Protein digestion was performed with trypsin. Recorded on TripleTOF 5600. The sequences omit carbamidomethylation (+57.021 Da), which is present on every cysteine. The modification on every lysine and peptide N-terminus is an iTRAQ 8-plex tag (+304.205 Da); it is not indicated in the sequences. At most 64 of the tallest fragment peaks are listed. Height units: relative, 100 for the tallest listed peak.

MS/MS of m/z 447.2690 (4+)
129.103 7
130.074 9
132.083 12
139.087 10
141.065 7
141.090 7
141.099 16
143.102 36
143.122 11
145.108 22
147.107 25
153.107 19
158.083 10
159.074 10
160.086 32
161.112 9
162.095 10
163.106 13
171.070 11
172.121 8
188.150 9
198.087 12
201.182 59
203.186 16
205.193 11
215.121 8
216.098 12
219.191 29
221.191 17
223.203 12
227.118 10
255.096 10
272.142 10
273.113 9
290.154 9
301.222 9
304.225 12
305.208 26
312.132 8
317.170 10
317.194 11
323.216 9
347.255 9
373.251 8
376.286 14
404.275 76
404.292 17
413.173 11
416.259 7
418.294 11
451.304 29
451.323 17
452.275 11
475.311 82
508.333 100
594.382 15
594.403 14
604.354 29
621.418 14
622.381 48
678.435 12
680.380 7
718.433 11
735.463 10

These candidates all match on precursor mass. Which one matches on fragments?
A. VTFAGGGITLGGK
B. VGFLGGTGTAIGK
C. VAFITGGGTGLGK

C, which is VAFITGGGTGLGK. Totals of matched b and y ions: 5 for A, 4 for B and 7 for C.

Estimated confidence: very strong, 99%
Marked peaks:
ion	m/z
y2	508.333
b2	475.311
b1	404.275
b3	622.381
tag ion	305.208
a3	594.382
y3	621.418
a1	376.286
y4	678.435
int TGG-H2O	198.087
int TGG	216.098
b4	735.463